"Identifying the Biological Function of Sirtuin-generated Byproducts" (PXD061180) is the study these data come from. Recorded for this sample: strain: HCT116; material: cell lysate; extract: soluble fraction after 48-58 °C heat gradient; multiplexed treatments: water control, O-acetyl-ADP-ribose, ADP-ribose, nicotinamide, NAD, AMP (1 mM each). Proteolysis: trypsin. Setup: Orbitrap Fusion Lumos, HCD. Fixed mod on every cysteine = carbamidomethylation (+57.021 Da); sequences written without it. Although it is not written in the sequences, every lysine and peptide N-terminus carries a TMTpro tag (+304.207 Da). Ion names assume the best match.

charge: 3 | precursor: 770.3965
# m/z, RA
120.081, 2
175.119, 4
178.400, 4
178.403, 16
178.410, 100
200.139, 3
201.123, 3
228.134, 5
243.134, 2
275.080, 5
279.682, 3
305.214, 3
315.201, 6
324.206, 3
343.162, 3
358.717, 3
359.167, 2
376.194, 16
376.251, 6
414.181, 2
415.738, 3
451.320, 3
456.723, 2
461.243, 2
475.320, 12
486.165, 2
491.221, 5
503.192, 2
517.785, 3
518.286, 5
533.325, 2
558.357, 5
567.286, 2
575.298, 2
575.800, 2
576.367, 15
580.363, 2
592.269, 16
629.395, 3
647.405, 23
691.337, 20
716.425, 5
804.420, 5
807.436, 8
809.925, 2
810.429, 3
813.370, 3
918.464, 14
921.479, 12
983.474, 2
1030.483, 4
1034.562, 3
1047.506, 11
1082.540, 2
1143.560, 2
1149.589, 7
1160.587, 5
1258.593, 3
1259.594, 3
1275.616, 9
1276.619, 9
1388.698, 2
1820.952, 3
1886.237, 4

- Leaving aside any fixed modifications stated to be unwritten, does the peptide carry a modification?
  Negative.

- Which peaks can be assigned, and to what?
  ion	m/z
y1	175.12
internal NL-28	200.14
internal VT	201.12
internal NL	228.13
internal LE	243.13
internal CN	275.08
intact tag	305.21
internal NLD	343.16
y3-17	359.17
y3	376.19
b1	376.25
b2	475.32
y4	491.22
internal CNLD	503.19
b3-18	558.36
b3	576.37
y5	592.27
b4-18	629.40
b4	647.41
y6	691.34
y7	804.42
b5	807.44
y8	918.46
b6	921.48
y9-17	1030.48
b7	1034.56
y9	1047.51
y10-17	1143.56
b8	1149.59
y10	1160.59
y11-17	1258.59
y11-17 13C	1259.59
y11	1275.62
y11 13C	1276.62
y12	1388.70

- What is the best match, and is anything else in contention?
  1. AVTACNLDLENLVTDSNR, 99%

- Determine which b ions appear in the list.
  b1, b2, b3, b4, b5, b6, b7 and b8.

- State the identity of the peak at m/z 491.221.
  The peak at m/z 491.221 belongs to y4, i.e. the last 4 residues (DSNR), charge 1+.